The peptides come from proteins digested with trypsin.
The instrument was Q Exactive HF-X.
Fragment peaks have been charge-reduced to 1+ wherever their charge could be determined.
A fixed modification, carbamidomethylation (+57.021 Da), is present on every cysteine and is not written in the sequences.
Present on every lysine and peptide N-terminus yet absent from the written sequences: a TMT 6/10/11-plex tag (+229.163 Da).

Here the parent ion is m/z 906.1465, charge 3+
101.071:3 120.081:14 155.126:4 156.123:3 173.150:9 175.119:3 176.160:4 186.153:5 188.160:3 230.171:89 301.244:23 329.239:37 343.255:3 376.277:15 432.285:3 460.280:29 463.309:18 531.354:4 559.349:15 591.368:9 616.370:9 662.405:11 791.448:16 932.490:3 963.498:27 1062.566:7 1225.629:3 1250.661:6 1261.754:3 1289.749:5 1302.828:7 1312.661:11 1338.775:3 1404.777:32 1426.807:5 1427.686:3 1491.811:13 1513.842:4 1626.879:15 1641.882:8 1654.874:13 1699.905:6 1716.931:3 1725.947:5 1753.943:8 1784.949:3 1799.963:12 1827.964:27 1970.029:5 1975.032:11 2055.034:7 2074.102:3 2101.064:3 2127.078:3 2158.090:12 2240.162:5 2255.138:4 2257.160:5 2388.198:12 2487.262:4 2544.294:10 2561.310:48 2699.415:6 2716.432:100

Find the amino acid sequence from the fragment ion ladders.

Precursor m/z 906.1465, charge 3+, neutral mass 2715.418 Da.

y ions read from the C-terminal end; the starting point is water plus a proton (19.018):
y1 376.277: +357.259 = K(+229.16)
y2 463.309: +87.032 = S
y3 591.368: +128.059 = Q
y4 662.405: +71.037 = A
y5 791.448: +129.043 = E
y7 963.498: +172.050 = a gap consistent with D + G
y8 1062.566: +99.068 = V
y9 1225.629: +163.063 = Y
y10 1312.661: +87.032 = S
y11 1427.686: +115.025 = D
y12 1784.949: +357.263 = K(+229.16)
y14 1970.029: +185.080 = a gap consistent with A + N, or G + Q
y15 2101.064: +131.035 = M
y16 2158.090: +57.026 = G
y17 2257.160: +99.070 = V
y18 2388.198: +131.038 = M
Going from the last y ion to the whole peptide (MH+): 328.23 = V with the terminal +229.16

In the b series, reading runs from the N-terminus and begins at a proton (1.007):
b1 329.239: +328.232 = V with the terminal +229.16
b2 460.280: +131.041 = M
b3 559.349: +99.069 = V
b4 616.370: +57.021 = G
b 932.490: +316.120 = a gap consistent with C(+57.02) + R
b 1289.749: +357.259 = K(+229.16)
b 1404.777: +115.028 = D
b 1491.811: +87.034 = S
b 1654.874: +163.063 = Y
b 1753.943: +99.069 = V
b 2055.034: +301.091 = a gap consistent with D + W

Putting the steps together: VMVGM<185.080>KDSYV<172.050>EAQSK. This is not a full sequence.

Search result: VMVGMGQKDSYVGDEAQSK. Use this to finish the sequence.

185.080 Da is GQ, whose residues add up to 185.080.
172.050 Da is GD, whose residues add up to 172.048.
Calculated mass 2715.418 Da; observed 2715.418 Da.

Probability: 99%
Assignments:
- imm(Q), 101.071
- cleaved tag, 230.171
- a1, 301.244
- b1, 329.239
- y1, 376.277
- a2, 432.285
- b2, 460.280
- y2, 463.309
- a3, 531.354
- b3, 559.349
- y3, 591.368
- b4, 616.370
- y4, 662.405
- y5, 791.448
- b7, 932.490
- y7, 963.498
- y8, 1062.566
- y9, 1225.629
- a8, 1261.754
- b8, 1289.749
- y10, 1312.661
- b9, 1404.777
- y11, 1427.686
- b10, 1491.811
- a11, 1626.879
- b11, 1654.874
- a12, 1725.947
- b12, 1753.943
- y12, 1784.949
- y14, 1970.029
- b15, 2055.034
- y15, 2101.064
- y16, 2158.090
- y17, 2257.160
- y18, 2388.198
- p, 2716.432